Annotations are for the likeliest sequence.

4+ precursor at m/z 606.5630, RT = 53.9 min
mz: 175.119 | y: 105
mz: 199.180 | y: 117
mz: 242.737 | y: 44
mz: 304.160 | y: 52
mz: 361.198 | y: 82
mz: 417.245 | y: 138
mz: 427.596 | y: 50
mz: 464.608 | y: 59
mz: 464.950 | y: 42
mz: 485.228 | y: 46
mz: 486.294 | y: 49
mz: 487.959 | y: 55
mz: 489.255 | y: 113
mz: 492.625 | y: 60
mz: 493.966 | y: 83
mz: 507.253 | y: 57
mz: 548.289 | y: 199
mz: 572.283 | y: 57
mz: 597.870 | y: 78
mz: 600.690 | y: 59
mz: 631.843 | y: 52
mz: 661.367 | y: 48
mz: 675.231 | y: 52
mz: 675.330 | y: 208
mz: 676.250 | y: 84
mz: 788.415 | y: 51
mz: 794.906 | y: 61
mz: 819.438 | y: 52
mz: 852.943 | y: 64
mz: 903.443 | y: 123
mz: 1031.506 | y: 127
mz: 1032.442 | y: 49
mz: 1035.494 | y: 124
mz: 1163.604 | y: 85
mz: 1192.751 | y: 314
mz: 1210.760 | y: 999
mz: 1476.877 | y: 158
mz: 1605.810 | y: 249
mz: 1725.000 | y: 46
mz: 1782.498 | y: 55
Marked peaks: y1 +R 175.119, y2 +E 304.160, y3 +I 417.245, y4 +M 548.289, y5 +L 661.367, y7 +GT 819.438, y10 +KTD 1163.604, y11^2 +V 631.843, y14 +DDI 1605.810, y15^2 +V 852.943, b6 572.283, y14-17^2 794.906, a2 199.180
Sequences that fit:
- ILGAGC(+57.02)FVDDIVKTDGTLMIER: 99%
Modifications: carbamidomethylation on C6; Elemental formula: C105H175N27O34S2; Calculated monoisotopic mass: 2422.2236 Da; Matched intensity: 28%; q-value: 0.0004

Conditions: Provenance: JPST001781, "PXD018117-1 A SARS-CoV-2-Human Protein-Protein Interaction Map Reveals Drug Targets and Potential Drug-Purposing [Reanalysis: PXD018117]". Protein cleavage by trypsin. MS instrument: Q Exactive Plus.